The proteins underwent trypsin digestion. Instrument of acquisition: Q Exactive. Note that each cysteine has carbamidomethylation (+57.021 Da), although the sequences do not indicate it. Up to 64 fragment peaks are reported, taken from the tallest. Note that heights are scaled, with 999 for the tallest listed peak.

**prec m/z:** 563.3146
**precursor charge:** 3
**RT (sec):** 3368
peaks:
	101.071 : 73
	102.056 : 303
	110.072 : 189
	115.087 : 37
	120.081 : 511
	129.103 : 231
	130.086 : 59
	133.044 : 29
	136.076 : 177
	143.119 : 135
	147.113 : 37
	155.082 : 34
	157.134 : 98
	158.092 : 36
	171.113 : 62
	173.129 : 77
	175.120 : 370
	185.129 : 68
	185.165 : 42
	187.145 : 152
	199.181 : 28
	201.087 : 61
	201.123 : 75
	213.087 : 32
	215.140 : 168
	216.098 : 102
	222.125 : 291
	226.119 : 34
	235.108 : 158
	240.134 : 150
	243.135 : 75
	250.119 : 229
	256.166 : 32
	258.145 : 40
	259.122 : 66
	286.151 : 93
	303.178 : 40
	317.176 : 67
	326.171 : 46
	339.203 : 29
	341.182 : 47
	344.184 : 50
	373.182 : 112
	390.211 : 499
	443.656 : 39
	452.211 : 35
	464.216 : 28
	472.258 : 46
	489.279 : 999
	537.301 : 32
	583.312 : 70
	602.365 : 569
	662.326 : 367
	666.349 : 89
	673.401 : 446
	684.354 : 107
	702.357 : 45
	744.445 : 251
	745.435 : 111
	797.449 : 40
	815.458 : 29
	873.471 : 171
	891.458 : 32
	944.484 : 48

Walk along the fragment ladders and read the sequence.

The precursor appears at m/z 563.3146 with charge 3+; its neutral mass is 1686.922 Da.

Series: y; read from: C-terminus; start: water plus a proton (19.018):
y1 175.120: +156.102 = R
y2 303.178: +128.058 = Q
y3 390.211: +87.033 = S
y4 489.279: +99.068 = V
y5 602.365: +113.086 = L/I
y6 673.401: +71.036 = A
y7 744.445: +71.044 = A
y8 873.471: +129.026 = E
MH+ minus the last y ion: 814.46 = a gap (residues unknown)

b ladder, starting at 1.007 for a proton, read from the N-terminus:
b2 258.145: +257.138 = perhaps E + K, or R + T (order unknown)
b? 702.357: +444.212 = a gap (residues unknown)
b? 815.458: +113.101 = L/I
b? 944.484: +129.026 = E

These singly charged ions give only part of the sequence: [gap 257.138][gap 444.212]LEAALVSQR. L stands for leucine or isoleucine, which have the same mass.

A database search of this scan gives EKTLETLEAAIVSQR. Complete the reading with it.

257.138 Da is EK, whose residues add up to 257.138.
444.212 Da is TLET, whose residues add up to 444.222.
Peptide mass: 1686.915 Da (calculated).

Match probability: 99%
Matched peaks:
- immonium Q, 101.071
- a1+, 102.056
- int AI-CO, 157.134
- y1-NH3+, 158.092
- y1+, 175.120
- int AI, 185.129
- int TL-CO, 187.145
- int EA, 201.087
- int TL, 215.140
- int SQ, 216.098
- b2-H2O+, 240.134
- int LE, 243.135
- int AAI, 256.166
- b2+, 258.145
- y2-NH3+, 286.151
- y2+, 303.178
- int TLE-H2O, 326.171
- b3-H2O+, 341.182
- int TLE, 344.184
- y3-NH3+, 373.182
- y3+, 390.211
- y4-NH3+, 472.258
- y4+, 489.279
- b5-H2O+, 583.312
- y5+, 602.365
- y6+, 673.401
- b6-H2O+, 684.354
- b6+, 702.357
- y7+, 744.445
- b7-H2O+, 797.449
- b7+, 815.458
- y8+, 873.471
- b8+, 944.484